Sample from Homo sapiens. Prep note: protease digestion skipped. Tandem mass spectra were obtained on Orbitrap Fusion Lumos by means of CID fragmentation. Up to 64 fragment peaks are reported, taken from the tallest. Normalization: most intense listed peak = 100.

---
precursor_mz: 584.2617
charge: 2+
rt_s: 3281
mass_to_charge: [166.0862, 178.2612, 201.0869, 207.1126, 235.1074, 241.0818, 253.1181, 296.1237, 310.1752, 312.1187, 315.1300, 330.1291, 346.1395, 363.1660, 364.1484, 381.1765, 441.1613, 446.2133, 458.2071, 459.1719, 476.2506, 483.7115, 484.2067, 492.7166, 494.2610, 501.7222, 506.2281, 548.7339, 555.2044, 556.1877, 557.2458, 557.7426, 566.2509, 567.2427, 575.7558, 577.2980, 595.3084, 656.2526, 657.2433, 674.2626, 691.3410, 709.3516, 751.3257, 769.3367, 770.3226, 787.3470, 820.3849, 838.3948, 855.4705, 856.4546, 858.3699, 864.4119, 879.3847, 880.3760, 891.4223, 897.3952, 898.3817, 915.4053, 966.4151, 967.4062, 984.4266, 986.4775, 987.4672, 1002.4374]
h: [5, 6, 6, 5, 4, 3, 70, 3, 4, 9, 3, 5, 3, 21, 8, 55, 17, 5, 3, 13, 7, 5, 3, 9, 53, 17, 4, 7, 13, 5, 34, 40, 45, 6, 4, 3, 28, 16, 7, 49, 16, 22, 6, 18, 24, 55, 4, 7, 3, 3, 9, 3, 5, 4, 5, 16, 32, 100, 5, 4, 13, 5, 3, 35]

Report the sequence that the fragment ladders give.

With m/z 584.2617 and charge 2+, the precursor has a neutral mass of 1166.509 Da.

With water plus a proton (19.018) as the starting point, the y ladder from the C-terminus reads:
y1 166.0862: +147.0684 = F
y2 253.1181: +87.0319 = S
y3 381.1765: +128.0584 = Q
y4 494.2610: +113.0845 = L/I
y5 595.3084: +101.0474 = T
y6 709.3516: +114.0432 = N
y7 838.3948: +129.0432 = E
Remaining mass between the last y ion and MH+: 329.12 = an unresolved gap

b series, read from the N-terminus, starting from a proton (1.007):
b 330.1291: +329.1218 = an unresolved gap
b 459.1719: +129.0428 = E
b 674.2626: +215.0907 = a gap, perhaps N + T, or Q + S
b 787.3470: +113.0844 = L/I
b 915.4053: +128.0583 = Q
b 1002.4374: +87.0321 = S
Difference between MH+ less water and the last b ion: 147.07 = F

The steps fix [329.1218]ENTLQSF, where a mass stands for residues that they leave open. Any L could be I.

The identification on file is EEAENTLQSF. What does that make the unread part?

Gap 329.1218 -> EEA (329.122)
Whole peptide: calculated 1166.509 Da, measured 1166.509.

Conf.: 0.99
Fragment annotation: 166.0862 [y1]; 253.1181 [y2]; 381.1765 [y3]; 494.2610 [y4]; 595.3084 [y5]; 709.3516 [y6]; 838.3948 [y7]; 330.1291 [b3]; 459.1719 [b4]; 674.2626 [b6]; 787.3470 [b7]; 915.4053 [b8]; 1002.4374 [b9]; 235.1074 [y2-H2O]; 363.1660 [y3-H2O]; 364.1484 [y3-NH3]; 476.2506 [y4-H2O]; 577.2980 [y5-H2O]; 691.3410 [y6-H2O]; 820.3849 [y7-H2O]; 891.4223 [y8-H2O]; 241.0818 [b2-H2O]; 312.1187 [b3-H2O]; 441.1613 [b4-H2O]; 555.2044 [b5-H2O]; 556.1877 [b5-NH3]; 656.2526 [b6-H2O]; 769.3367 [b7-H2O]; 770.3226 [b7-NH3]; 897.3952 [b8-H2O]; 898.3817 [b8-NH3]; 984.4266 [b9-H2O]; 201.0869 [internal EA]; 315.1300 [internal AEN]